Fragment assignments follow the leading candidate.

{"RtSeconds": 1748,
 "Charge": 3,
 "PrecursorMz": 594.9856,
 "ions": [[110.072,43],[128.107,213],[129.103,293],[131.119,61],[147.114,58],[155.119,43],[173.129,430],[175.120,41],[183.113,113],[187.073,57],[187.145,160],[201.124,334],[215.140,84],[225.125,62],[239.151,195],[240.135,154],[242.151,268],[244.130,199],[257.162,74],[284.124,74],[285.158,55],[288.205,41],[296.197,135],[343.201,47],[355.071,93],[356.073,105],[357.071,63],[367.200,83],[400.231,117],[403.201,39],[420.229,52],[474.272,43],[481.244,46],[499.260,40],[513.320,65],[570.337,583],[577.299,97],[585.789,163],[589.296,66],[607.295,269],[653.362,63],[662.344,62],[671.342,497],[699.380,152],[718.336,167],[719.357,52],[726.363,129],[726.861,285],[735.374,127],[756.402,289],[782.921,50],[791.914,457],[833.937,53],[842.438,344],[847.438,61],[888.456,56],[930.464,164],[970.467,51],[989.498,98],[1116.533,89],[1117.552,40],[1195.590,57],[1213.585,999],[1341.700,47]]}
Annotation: a2 173.13, b2-H2O 183.11, int. GE 187.07, int. TL-CO 187.15, b2 201.12, int. TL 215.14, int. LQ 242.15, y2 244.13, y4 2+ 257.16, int. PGE 284.12, b3-H2O 296.20, int. TLQ 343.20, y3 400.23, y4 513.32, y5 570.34, y13-H2O 2+ 662.34, y13 2+ 671.34, y6 699.38, y14-H2O 2+ 726.36, y14-NH3 2+ 726.86, y14 2+ 735.37, y7 756.40, y15 2+ 791.91, y16 2+ 842.44, y9 930.46, y11 1116.53, b12-H2O 1195.59
Top hit: VTLQKPGESSGEGLRPQ
Chance of being right: 0.99
Modifications: none
Error: +4.4 ppm
Bonds covered: 12 of 16
Protein: Mediator of RNA polymerase II transcription subunit 1 (MED1, Q15648)

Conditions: Sampled organism(s): Homo sapiens. Tandem mass spectra were obtained by HCD.